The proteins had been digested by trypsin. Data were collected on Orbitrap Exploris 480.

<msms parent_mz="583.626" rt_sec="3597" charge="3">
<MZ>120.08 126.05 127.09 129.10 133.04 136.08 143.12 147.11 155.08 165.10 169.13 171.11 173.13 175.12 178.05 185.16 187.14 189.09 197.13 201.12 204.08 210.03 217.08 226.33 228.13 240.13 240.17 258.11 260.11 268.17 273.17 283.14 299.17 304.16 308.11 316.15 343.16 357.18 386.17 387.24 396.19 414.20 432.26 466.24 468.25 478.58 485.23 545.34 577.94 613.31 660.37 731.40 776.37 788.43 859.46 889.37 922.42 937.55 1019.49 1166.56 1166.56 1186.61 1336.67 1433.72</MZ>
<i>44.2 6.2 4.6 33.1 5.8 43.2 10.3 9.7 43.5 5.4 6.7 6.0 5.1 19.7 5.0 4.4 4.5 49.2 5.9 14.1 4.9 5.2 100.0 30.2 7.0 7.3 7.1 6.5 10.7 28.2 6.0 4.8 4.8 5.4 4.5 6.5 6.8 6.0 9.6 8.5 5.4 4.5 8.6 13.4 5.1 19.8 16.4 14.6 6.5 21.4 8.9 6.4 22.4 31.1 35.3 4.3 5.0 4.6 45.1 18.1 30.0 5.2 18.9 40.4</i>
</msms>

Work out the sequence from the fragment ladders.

The precursor has m/z 583.626 and charge 3+, which gives a neutral mass of 1747.856 Da.

y series, C-terminal end first, starting from the mass of water plus a proton (19.018):
y1 175.12: +156.10 = R
y2 304.16: +129.04 = E
y3 432.26: +128.10 = K
y4 545.34: +113.08 = L/I
y5 660.37: +115.03 = D
y6 731.40: +71.03 = A
y7 788.43: +57.03 = G
y8 859.46: +71.03 = A
y9 1019.49: +160.03 = C(+57.02)
y10 1166.56: +147.07 = F
y12 1336.67: +170.11 = possibly A + V, or G + L/I (order not shown)
y13 1433.72: +97.05 = P
What is left from the last y ion to MH+: 315.14 = a stretch that the mass alone does not identify

In the b series, reading runs from the N-terminus and begins at a proton (1.007):
b2 217.08: +216.07 = possibly D + T, or E + S (order not shown)
b3 316.15: +99.07 = V

These singly charged ions give only part of the sequence: {216.07}VP{170.11}FC(cam)AGADLKER. I and L are not distinguished.

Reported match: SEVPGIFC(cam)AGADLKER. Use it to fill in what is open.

The gap of 216.07 is SE, calculated 216.075.
The gap of 170.11 is GI, calculated 170.106.
Calculated mass 1747.856 Da; observed 1747.856 Da.

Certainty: 99%
Annotation:
m/z 217.08: b2
m/z 189.09: a2
m/z 1019.49: y9
m/z 120.08: immonium F
m/z 155.08: int(PG)
m/z 1433.72: y13
m/z 859.46: y8
m/z 788.43: y7
m/z 1166.56: y10
m/z 268.17: int(PGI)
m/z 478.58: y13³⁺
m/z 175.12: y1
m/z 1336.67: y12
m/z 545.34: y4
m/z 143.12: int(GI-CO)
m/z 660.37: y5
m/z 432.26: y3
m/z 169.13: int(VP-CO)
m/z 316.15: b3
m/z 731.40: y6
m/z 273.17: y4²⁺
m/z 171.11: int(GI)
m/z 357.18: int(GADL)
m/z 197.13: int(VP)
m/z 133.04: immonium C(cam)
m/z 304.16: y2
m/z 127.09: int(PG-CO)
m/z 308.11: int(FC(cam))